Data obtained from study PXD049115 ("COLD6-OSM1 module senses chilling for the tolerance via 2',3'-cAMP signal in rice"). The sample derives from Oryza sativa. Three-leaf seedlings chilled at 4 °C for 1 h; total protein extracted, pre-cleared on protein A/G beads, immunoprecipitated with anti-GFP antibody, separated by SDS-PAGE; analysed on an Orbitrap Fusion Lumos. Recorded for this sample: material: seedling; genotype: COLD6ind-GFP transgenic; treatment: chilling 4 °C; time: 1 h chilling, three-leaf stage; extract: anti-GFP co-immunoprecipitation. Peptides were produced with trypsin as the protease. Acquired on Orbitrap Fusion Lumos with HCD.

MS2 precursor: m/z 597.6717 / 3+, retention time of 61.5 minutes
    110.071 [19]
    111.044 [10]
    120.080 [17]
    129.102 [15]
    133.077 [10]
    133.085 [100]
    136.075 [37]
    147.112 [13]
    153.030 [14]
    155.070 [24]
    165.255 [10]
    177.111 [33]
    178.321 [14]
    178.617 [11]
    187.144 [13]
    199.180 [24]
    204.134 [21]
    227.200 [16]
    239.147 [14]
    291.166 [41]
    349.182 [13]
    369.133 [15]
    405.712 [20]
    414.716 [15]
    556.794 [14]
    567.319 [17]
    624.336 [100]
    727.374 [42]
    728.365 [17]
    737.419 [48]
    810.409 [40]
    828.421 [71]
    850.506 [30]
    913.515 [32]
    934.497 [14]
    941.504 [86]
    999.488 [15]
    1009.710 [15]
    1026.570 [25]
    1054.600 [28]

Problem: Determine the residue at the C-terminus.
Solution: K, lysine.

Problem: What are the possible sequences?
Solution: VRLENDTIILGYISGK (high)

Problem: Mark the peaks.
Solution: b_2-NH3 2+ 120.080, y_1-H2O 129.102, immonium Y 136.075, y_1 147.112, y_2 204.134, b_2-NH3 239.147, y_3 291.166, b_7-H2O 2+ 405.712, b_7 2+ 414.716, y_5 567.319, y_6 624.336, b_6 727.374, y_7 737.419, b_7-H2O 810.409, b_7 828.421, y_8 850.506, a_8 913.515, b_8 941.504, b_9 1054.600